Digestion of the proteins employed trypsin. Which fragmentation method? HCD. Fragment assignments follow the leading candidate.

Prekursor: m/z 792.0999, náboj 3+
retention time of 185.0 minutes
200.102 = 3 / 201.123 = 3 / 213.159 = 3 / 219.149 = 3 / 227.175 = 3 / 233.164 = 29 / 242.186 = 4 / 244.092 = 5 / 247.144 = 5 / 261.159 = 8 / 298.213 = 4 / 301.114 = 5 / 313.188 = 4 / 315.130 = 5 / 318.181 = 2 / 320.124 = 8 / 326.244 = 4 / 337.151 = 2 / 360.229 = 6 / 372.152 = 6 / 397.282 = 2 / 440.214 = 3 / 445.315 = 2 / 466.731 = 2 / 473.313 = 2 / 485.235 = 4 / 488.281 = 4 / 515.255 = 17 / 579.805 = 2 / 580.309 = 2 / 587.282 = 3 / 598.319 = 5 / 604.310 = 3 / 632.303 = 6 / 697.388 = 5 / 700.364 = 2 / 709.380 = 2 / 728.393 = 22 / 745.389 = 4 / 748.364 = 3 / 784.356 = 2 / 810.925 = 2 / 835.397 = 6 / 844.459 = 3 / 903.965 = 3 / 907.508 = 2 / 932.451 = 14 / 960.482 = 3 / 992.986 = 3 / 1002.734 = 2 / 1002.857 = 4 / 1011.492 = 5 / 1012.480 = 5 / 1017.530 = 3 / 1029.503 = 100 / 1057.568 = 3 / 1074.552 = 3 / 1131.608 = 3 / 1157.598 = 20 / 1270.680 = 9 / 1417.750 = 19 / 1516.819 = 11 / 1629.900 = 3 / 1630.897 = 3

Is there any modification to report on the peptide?
No modifications to list.

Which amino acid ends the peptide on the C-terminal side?
Arginine, i.e. R.

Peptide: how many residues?
21 residues in total.

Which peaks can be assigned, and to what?
ion	m/z
y4	488.281
y6	748.364
y7	835.397
y8	932.451
y8++	466.731
y9	1029.503
y9++	515.255
y10	1157.598
y11	1270.680
y12	1417.750
y12++	709.380
y13	1516.819
y14	1629.900
y16++	907.508
y19++	1057.568
b2	261.159
b3	318.181
b6	632.303
b7	745.389
y9-H2O	1011.492
y9-NH3	1012.480
a2	233.164
a6	604.310
internal QA	200.102
internal LV	213.159
internal VF-CO	219.149
internal LL	227.175
internal LK	242.186
internal DQ	244.092
internal VF	247.144
internal ALL	298.213
internal GDQ	301.114
internal QAL	313.188
internal DQA	315.130
internal FGD	320.124
internal LLV	326.244
internal LVF	360.229
internal GDQA	372.152
internal ALLV	397.282
internal LLVF	473.313
y14 M+1	1630.897

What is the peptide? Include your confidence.
IFGDQALLVFLKPPSMEELAR
How sure: 0.99

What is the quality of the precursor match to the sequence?
Taking 792.0995 as the calculated m/z, the error equals +0.5 ppm.

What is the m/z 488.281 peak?
Peak m/z 488.281 -> y4: the last 4 residues (ELAR), charge 1+.

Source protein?
Guanylate kinase (gmk, Q8KFS5), residues 118 to 138.